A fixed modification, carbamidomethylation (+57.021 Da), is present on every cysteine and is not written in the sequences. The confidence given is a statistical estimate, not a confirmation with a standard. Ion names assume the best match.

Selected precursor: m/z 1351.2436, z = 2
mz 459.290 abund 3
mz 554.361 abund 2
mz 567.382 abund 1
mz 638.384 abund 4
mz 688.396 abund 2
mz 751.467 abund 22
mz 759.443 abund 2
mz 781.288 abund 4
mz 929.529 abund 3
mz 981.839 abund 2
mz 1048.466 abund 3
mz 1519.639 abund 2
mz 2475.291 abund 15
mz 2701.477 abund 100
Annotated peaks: prec = 2701.48, b8 = 751.47, y25 = 2475.29, y4 = 459.29, y10 = 929.53, y8 = 759.44, y7 = 688.40
Top hit: ILPTAVGVPM[Oxidation]ELSLYTAAVAAASVNVK - 0.60; alternatively other - 0.40
Measured neutral mass: 2700.473 Da

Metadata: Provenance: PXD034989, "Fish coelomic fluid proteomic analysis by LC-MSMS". The digestion used trypsin. Mass spectrometer used: timsTOF Pro.